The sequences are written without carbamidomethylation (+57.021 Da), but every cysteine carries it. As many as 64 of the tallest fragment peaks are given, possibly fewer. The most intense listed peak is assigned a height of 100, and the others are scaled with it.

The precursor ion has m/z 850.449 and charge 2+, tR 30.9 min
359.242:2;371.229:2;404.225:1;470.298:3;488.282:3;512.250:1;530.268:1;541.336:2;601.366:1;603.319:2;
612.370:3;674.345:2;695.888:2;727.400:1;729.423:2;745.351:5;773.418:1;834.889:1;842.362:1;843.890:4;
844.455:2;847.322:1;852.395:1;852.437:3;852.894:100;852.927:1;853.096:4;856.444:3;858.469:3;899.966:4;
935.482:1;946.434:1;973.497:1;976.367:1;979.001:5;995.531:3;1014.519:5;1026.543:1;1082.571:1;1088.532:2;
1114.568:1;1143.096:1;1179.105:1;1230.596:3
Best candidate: KEIVAADEAVANEAAAK
Probability correct: 90%
Not ruled out: n/a
Monoisotopic mass: 1698.8788 Da
Backbone bonds with an ion: 9 of 16
Measured neutral mass: 1698.883 Da
Stretches of unproven order: K1-I3, N12-K17
Assignments: [(603.319, "y6"), (674.345, "y7"), (773.418, "y8"), (844.455, "y9"), (973.497, "y10"), (1088.532, "y11"), (1230.596, "y13"), (371.229, "b3"), (470.298, "b4"), (541.336, "b5"), (612.370, "b6"), (727.400, "b7"), (856.444, "b8"), (1026.543, "b10")]

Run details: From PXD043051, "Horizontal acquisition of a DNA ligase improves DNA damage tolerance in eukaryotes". The origin of the sample is Adineta vaga. Sample conditions: material: whole animal soluble protein extract. Digestion of the proteins employed trypsin. The spectra were recorded on timsTOF Pro.